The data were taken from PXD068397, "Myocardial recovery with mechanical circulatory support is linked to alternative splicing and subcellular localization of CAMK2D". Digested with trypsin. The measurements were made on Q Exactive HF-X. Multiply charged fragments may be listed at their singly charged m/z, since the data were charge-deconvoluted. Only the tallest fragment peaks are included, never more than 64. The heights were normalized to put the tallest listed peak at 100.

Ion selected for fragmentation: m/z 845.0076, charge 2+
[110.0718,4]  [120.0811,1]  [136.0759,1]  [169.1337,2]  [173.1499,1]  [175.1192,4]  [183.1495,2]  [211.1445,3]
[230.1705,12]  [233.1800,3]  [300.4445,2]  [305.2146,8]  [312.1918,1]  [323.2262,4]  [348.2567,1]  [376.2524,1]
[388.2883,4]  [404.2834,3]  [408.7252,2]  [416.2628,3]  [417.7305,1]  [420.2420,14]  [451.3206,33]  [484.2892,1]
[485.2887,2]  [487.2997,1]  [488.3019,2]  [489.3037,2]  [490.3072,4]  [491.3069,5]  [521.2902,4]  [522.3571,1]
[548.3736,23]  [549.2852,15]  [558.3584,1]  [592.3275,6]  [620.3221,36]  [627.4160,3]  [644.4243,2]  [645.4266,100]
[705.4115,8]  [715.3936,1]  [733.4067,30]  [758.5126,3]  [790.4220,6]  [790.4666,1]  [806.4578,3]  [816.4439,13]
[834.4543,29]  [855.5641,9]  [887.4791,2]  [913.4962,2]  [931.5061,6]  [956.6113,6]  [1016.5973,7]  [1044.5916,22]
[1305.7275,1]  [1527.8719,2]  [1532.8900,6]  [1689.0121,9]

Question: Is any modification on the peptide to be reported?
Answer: Affirmative: a TMTpro tag on the N-terminus and a TMTpro tag on K10.

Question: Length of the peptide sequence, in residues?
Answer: It contains 10 residues.

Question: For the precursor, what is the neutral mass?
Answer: Take the m/z, subtract 1.00728, multiply what remains by 2, and you get 1688.001 Da.

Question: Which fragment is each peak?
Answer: 451.32 y1 | 548.37 y2 | 645.43 y3 | 758.51 y4 | 855.56 y5 | 956.61 y6 | 420.24 b1 | 549.29 b2 | 620.32 b3 | 733.41 b4 | 834.45 b5 | 931.51 b6 | 1044.59 b7 | 627.42 y3-H2O | 715.39 b4-H2O | 816.44 b5-H2O | 913.50 b6-H2O | 521.29 a2 | 592.33 a3 | 705.41 a4 | 806.46 a5 | 1016.60 a7 | 1689.01 parent | 183.15 int(PL-CO) | 211.14 int(PL) | 312.19 int(ITP) | 305.21 cleaved tag

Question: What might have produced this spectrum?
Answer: [TMTpro]-DEAITPLPPK[TMTpro]
Match confidence: confident

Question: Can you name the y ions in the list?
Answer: y1, y2, y3, y4, y5 and y6.

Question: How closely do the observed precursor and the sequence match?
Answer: The calculated m/z equals 845.0076; accordingly, the error equals 0.0 ppm.